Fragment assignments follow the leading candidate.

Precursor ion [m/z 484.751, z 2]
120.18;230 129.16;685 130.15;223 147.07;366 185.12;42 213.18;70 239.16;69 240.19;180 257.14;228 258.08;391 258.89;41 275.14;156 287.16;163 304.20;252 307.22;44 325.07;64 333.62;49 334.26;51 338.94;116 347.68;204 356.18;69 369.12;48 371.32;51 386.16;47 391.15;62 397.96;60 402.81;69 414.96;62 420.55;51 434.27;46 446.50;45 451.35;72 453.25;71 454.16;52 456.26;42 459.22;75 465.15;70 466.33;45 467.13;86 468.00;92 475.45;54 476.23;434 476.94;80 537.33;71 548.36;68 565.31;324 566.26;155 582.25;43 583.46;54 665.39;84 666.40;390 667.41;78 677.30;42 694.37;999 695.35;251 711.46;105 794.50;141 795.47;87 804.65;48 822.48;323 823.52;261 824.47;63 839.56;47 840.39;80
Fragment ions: 147.07 y1 +K; 275.14 y2 +Q; 665.39 y5 +FNE; 304.20 b2 +FR; 451.35 b3 +F; 565.31 b4 +N; 694.37 b5 +E; 347.68 b5++; 822.48 b6 +Q; 129.16 y1-H2O; 257.14 y2-H2O; 386.16 y3-H2O; 287.16 b2-NH3; 434.27 b3-NH3; 548.36 b4-NH3; 677.30 b5-NH3; 537.33 a4; 476.23 precursor-H2O++; 566.26 b4 iso1; 695.35 b5 iso1
Sequence: FRFNEQK, 98%
Modified residues: none
Calculated monoisotopic mass: 967.4876 Da
Intensity explained: 54%
Bonds covered: 5 of 6
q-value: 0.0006
Precursor neutral mass: 967.487 Da

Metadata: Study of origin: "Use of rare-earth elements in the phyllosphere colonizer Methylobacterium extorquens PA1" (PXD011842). Sample organism: Methylorubrum extorquens PA1. Recorded for this sample: strain: PA1; material: bacterial cells. Enzymatic digestion was performed using trypsin. For these measurements the instrument was Orbitrap Fusion and fragmentation was done by HCD. Low-resolution MS/MS; allow 0.5 m/z on fragment masses.